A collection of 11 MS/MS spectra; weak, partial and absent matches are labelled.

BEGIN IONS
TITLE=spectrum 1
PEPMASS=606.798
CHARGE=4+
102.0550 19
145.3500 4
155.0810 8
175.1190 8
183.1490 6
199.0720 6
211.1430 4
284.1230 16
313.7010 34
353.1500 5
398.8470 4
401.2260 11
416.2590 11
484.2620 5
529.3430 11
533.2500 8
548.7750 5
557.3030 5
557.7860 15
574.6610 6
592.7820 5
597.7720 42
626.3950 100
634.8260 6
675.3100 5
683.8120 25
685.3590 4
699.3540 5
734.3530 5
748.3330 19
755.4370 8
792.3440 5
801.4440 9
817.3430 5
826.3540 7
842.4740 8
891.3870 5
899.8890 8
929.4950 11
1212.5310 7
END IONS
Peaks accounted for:
175.1190 → y1
416.2590 → y3
529.3430 → y4
626.3950 → y5
313.7010 → y5++
755.4370 → y6
842.4740 → y7
929.4950 → y8
683.8120 → b10++
748.3330 → b11++
899.8890 → b14++
801.4440 → b5-H3PO4
401.2260 → b5-H3PO4++
533.2500 → b7-H2O++
557.7860 → b8-H3PO4++
597.7720 → b8-H2O++
634.8260 → b10-H3PO4++
699.3540 → b11-H3PO4++
155.0810 → int(PG)
183.1490 → int(PL-CO)
211.1430 → int(PL)
284.1230 → int(EPG)
102.0550 → Imm-E
Leading candidate: [iTRAQ8plex]-SRPSS[Phospho]PSEPGESSEPLLQR
Match probability: 70%
Other contenders: [iTRAQ8plex]-S[Phospho]RPSSPSEPGESSEPLLQR (prob. 15%); [iTRAQ8plex]-SRPS[Phospho]SPSEPGESSEPLLQR (prob. 15%)
These differ only in where the modification sits.
Protein: THO complex subunit 2 (PHATRDRAFT_44632, B7FUR3)
Taxon: Phaeodactylum tricornutum
Neutral mass: 2423.163 Da

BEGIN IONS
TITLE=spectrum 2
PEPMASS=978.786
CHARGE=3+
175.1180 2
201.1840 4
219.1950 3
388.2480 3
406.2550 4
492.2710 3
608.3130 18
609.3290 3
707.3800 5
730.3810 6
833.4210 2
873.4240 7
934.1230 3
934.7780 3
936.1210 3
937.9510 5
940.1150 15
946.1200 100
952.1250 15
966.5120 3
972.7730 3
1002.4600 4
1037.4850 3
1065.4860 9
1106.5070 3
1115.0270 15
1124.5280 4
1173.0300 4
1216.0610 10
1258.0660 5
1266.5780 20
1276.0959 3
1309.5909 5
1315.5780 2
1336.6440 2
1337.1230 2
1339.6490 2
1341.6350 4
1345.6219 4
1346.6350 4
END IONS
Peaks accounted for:
175.1180 → y1
730.3810 → y8
492.2710 → y10++
873.4240 → y19++
937.9510 → y20++
1002.4600 → y21++
406.2550 → b1
608.3130 → b3
707.3800 → b4
966.5120 → y10-NH3
1341.6350 → y14-NH3
1065.4860 → y23-H3PO4++
1115.0270 → y24-H3PO4++
1216.0610 → y26-H3PO4++
833.4210 → b6-H3PO4
946.1200 → p-H3PO4+++
972.7730 → p-H2O+++
Leading candidate: [iTRAQ8plex]-TSDVGS[Phospho]EEGSTAASNSSPRPGGLSSGR
Match probability: 90%
Mods: an iTRAQ 8-plex tag on the N-terminus and phosphorylation on S6
Cleavages seen: 9 of 26
Protein: histone deacetylase (PHATRDRAFT_45431, B7FXN5)
Taxon: Phaeodactylum tricornutum
Neutral mass: 2933.336 Da

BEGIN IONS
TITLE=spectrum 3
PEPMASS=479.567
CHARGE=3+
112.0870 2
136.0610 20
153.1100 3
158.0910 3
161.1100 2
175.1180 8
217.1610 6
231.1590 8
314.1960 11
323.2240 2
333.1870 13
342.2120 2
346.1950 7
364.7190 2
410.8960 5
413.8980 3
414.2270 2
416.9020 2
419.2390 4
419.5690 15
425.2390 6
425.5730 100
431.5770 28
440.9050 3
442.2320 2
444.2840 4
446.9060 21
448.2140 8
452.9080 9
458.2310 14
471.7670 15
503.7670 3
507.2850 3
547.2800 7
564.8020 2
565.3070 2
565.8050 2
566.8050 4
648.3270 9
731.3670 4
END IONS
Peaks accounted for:
175.1180 → y1
333.1870 → y3
448.2140 → y4
547.2800 → y5
648.3270 → y6
231.1590 → b1++
158.0910 → y1-NH3
731.3670 → y7-H3PO4
346.1950 → b3-H3PO4++
503.7670 → b6-H3PO4++
446.9060 → p-H3PO4+++
458.2310 → p-CH4SO+++
112.0870 → Imm-R-NH3
Leading candidate: [iTRAQ8plex]-RM[Oxidation]T[Phospho]TVDASR
Match probability: 99%
Mods: an iTRAQ 8-plex tag on the N-terminus, oxidation on M2 and phosphorylation on T3
Cleavages seen: 6 of 8
Protein: ATP-grasp domain-containing protein (PHATRDRAFT_37283, B7G2N1)
Taxon: Phaeodactylum tricornutum
Neutral mass: 1435.679 Da

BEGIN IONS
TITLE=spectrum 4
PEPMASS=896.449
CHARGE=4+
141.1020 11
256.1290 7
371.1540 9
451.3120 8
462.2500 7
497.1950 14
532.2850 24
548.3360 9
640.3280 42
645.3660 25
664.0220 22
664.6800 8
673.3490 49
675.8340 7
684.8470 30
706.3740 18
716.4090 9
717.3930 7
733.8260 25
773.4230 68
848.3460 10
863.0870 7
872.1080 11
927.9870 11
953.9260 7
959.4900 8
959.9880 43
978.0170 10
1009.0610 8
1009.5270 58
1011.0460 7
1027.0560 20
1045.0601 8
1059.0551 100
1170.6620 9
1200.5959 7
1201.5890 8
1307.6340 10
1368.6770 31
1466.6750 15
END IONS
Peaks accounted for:
532.2850 → y6
645.3660 → y7
716.4090 → y8
773.4230 → y9
1466.6750 → y16
733.8260 → y16++
548.3360 → b4++
959.9880 → b11++
640.3280 → b11+++
1009.5270 → b12++
673.3490 → b12+++
1059.0551 → b13++
706.3740 → b13+++
1200.5959 → y14-H3PO4
1368.6770 → y16-H3PO4
684.8470 → y16-H3PO4++
256.1290 → int(PAS)
371.1540 → int(PASD)
1201.5890 → y14-H3PO4 isotope
Leading candidate: [iTRAQ8plex]-SK[iTRAQ8plex]RDPATYM[Oxidation]EDVVPASDGS[Phospho]VGALATGGAR
Match probability: 50%
Other contenders: [iTRAQ8plex]-SK[iTRAQ8plex]RDPATYM[Oxidation]EDVVPAS[Phospho]DGSVGALATGGAR (prob. 40%)
These differ only in where the modification sits.
Protein: Uncharacterized protein (PHATRDRAFT_47648, B7G4E3)
Taxon: Phaeodactylum tricornutum
Neutral mass: 3581.767 Da

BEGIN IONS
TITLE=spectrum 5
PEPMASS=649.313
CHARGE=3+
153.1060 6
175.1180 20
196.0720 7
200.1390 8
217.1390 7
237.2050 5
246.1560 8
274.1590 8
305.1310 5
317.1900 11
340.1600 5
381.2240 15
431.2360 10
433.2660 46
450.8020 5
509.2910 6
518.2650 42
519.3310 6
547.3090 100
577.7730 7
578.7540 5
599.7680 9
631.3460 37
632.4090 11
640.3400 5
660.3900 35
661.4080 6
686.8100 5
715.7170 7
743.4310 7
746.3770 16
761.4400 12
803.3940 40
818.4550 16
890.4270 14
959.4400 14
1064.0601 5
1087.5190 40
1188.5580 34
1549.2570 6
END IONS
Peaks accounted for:
175.1180 → y1
246.1560 → y2
317.1900 → y3
431.2360 → y4
518.2650 → y5
631.3460 → y6
746.3770 → y7
803.3940 → y8
890.4270 → y9
433.2660 → b1
547.3090 → b2
660.3900 → b3
761.4400 → b4
818.4550 → b5
959.4400 → y10-H3PO4
1087.5190 → y12-H3PO4
1188.5580 → y13-H3PO4
743.4310 → b4-H2O
Leading candidate: [iTRAQ8plex]-QNITGAS[Phospho]SGDLSNAAR
Match probability: 95%
Mods: an iTRAQ 8-plex tag on the N-terminus and phosphorylation on S7
Cleavages seen: 14 of 15
Protein: Uncharacterized protein (PHATRDRAFT_bd1686, B7S450)
Taxon: Phaeodactylum tricornutum
Neutral mass: 1944.917 Da

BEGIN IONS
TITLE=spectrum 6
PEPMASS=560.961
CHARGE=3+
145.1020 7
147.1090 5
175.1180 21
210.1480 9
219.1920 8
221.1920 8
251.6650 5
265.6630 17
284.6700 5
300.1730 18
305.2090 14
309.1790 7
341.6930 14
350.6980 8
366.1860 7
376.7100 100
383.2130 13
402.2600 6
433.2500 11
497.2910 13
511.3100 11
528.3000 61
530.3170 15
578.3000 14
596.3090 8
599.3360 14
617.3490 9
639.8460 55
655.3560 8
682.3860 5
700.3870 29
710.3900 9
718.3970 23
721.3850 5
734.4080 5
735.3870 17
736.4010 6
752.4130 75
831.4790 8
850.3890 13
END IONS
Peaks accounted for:
175.1180 → y1
850.3890 → y7
402.2600 → b1
530.3170 → b2
617.3490 → b3
718.3970 → b4
831.4790 → b5
497.2910 → y4-H3PO4
284.6700 → y5-H3PO4++
655.3560 → y6-H3PO4
752.4130 → y7-H3PO4
376.7100 → y7-H3PO4++
433.2500 → y8-H3PO4++
599.3360 → b3-H2O
700.3870 → b4-H2O
528.3000 → p-H3PO4+++
305.2090 → cleaved tag
Leading candidate: [iTRAQ8plex]-PQSTIPSAPS[Phospho]RR
Match probability: 90%
Other contenders: [iTRAQ8plex]-PQSTIPS[Phospho]APSRR (prob. 10%)
These differ only in where the modification sits.
Mods: an iTRAQ 8-plex tag on the N-terminus and phosphorylation on S10
Cleavages seen: 6 of 11
Protein: Uncharacterized protein (PTTT1_LOCUS31435, A0A8J9TFW6)
Taxon: Phaeodactylum tricornutum
Neutral mass: 1679.861 Da

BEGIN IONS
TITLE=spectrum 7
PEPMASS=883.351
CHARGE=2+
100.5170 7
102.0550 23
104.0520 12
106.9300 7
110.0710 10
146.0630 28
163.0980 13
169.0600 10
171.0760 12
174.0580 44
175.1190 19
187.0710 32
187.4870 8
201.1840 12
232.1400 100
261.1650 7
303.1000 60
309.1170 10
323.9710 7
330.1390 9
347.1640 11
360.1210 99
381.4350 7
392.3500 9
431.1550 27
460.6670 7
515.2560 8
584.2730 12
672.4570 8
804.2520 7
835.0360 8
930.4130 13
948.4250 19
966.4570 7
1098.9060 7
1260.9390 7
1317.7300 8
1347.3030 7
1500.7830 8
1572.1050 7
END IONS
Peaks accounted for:
175.1190 → y1
232.1400 → y2
347.1640 → y3
174.0580 → b1
303.1000 → b2
360.1210 → b3
431.1550 → b4
330.1390 → y3-NH3
515.2560 → y5-H3PO4
146.0630 → a1
169.0600 → int(EG-H2O)
187.0710 → int(EG)
102.0550 → Imm-E
104.0520 → Imm-M
Leading candidate: [Acetyl]-MEGASTTSSATSS[Phospho]VDGR
Match probability: 55%
Other contenders: [Acetyl]-MEGASTTSSATS[Phospho]SVDGR (prob. 15%); [Acetyl]-MEGASTTSS[Phospho]ATSSVDGR (prob. 10%); [Acetyl]-MEGASTTS[Phospho]SATSSVDGR (prob. 5%); other (prob. 15%)
These differ only in where the modification sits.
Protein: NOT2/NOT3/NOT5 C-terminal domain-containing protein (PHATRDRAFT_43176, B7FQW3)
Taxon: Phaeodactylum tricornutum
Neutral mass: 1764.687 Da

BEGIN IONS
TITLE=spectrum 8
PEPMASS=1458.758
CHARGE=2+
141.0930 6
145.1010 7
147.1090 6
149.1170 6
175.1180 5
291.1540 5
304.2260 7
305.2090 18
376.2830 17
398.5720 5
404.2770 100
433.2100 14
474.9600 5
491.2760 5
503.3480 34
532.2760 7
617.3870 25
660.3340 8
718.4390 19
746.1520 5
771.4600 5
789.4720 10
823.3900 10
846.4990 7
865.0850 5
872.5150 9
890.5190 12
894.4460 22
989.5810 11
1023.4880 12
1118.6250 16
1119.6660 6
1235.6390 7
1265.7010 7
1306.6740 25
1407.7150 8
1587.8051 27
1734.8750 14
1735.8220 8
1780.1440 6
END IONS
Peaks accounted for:
175.1180 → y1
433.2100 → y4
532.2760 → y5
660.3340 → y6
823.3900 → y7
894.4460 → y8
1023.4880 → y9
1235.6390 → y11
1306.6740 → y12
1407.7150 → y13
404.2770 → b1
503.3480 → b2
617.3870 → b3
718.4390 → b4
789.4720 → b5
890.5190 → b6
989.5810 → b7
1118.6250 → b8
1265.7010 → b9
1587.8051 → y15-CH4SO
1734.8750 → y16-CH4SO
771.4600 → b5-H2O
872.5150 → b6-H2O
376.2830 → a1
305.2090 → cleaved tag
Leading candidate: [iTRAQ8plex]-VVNTATVEFPM[Oxidation]TALVEAYQVGNSR
Match probability: 99%
Mods: an iTRAQ 8-plex tag on the N-terminus and oxidation on M11
Cleavages seen: 19 of 23
Protein: Uncharacterized protein (PTTT1_LOCUS37578, A0A8J9SBM9)
Taxon: Phaeodactylum tricornutum
Neutral mass: 2915.501 Da

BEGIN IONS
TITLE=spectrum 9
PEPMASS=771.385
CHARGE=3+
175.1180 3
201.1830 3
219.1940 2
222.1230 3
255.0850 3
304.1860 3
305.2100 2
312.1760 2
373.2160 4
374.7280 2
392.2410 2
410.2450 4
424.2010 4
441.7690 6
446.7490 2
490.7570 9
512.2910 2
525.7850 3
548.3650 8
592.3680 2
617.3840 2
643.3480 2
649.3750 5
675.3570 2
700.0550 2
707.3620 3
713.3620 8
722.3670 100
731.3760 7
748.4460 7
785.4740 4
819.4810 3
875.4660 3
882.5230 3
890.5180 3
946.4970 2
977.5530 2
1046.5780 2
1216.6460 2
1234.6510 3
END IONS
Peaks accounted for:
548.3650 → y2
490.7570 → y6++
392.2410 → b1
649.3750 → b4
748.4460 → b5
819.4810 → b6
890.5180 → b7
977.5530 → b8
617.3840 → y3-H3PO4
785.4740 → y5-H3PO4
882.5230 → y6-H3PO4
441.7690 → y6-H3PO4++
1046.5780 → b9-H2O
1234.6510 → b11-H3PO4
305.2100 → cleaved tag
Leading candidate: [iTRAQ8plex]-SSLGVAASSST[Phospho]PPAS[Phospho]PK[iTRAQ8plex]
Match probability: 45%
Other contenders: [iTRAQ8plex]-SSLGVAASS[Phospho]STPPAS[Phospho]PK[iTRAQ8plex] (prob. 35%); [iTRAQ8plex]-SSLGVAASSS[Phospho]TPPAS[Phospho]PK[iTRAQ8plex] (prob. 15%)
These differ only in where the modification sits.
Protein: Protein kinase domain-containing protein (MYT1, B7FVD7)
Taxon: Phaeodactylum tricornutum
Neutral mass: 2311.133 Da

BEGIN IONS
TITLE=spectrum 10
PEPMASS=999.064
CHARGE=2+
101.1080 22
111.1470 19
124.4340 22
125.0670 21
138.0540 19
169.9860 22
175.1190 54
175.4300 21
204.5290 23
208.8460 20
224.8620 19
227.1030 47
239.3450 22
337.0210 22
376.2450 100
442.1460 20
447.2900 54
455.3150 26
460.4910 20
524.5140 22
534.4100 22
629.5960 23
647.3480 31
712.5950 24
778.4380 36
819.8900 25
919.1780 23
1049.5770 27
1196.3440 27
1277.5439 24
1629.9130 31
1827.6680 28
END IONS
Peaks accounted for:
175.1190 → y1
647.3480 → y5
1049.5770 → y9
376.2450 → b1
447.2900 → b2
778.4380 → b5
Leading candidate: [iTRAQ8plex]-AAM[Oxidation]LAVAGFVVPEFVR
Match probability: 90%
Mods: an iTRAQ 8-plex tag on the N-terminus and oxidation on M3
Cleavages seen: 6 of 15
Protein: Uncharacterized protein (PTTT1_LOCUS15981, A0A8J9SJA6)
Taxon: Phaeodactylum tricornutum
Neutral mass: 1996.113 Da

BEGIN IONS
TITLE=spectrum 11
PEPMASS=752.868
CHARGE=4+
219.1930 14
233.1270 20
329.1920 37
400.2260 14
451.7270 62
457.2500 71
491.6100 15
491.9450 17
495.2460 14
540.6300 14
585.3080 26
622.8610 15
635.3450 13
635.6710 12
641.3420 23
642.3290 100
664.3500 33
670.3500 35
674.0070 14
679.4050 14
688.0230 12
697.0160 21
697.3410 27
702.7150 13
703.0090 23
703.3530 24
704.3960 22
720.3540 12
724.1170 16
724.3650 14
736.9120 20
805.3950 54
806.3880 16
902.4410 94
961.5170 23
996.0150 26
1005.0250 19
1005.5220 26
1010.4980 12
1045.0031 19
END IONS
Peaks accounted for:
329.1920 → y3
400.2260 → y4
457.2500 → y5
585.3080 → y6
642.3290 → y7
805.3950 → y8
902.4410 → y9
451.7270 → y9++
495.2460 → y10++
1010.4980 → b12++
674.0070 → b12+++
703.0090 → b13+++
622.8610 → b6-H3PO4++
679.4050 → b7-H3PO4++
736.9120 → b8-H3PO4++
961.5170 → b12-H3PO4++
1005.0250 → b13-H3PO4++
1045.0031 → b13-H2O++
1005.5220 → b13-H3PO4++ isotope
Leading candidate: [iTRAQ8plex]-TAS[Phospho]EK[iTRAQ8plex]HIDFSTNSPYGQGAPGR
Match probability: 60%
Other contenders: [iTRAQ8plex]-T[Phospho]ASEK[iTRAQ8plex]HIDFSTNSPYGQGAPGR (prob. 40%)
These differ only in where the modification sits.
Protein: Small ribosomal subunit protein uS4 N-terminal domain-containing protein (PTTT1_LOCUS29513, A0A8J9X856)
Taxon: Phaeodactylum tricornutum
Neutral mass: 3007.443 Da

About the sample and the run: This sample is of Phaeodactylum tricornutum origin. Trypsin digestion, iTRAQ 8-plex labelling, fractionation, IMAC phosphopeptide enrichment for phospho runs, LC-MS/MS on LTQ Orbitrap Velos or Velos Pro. Digestion of the proteins employed trypsin. Spectrometer: LTQ Orbitrap Velos.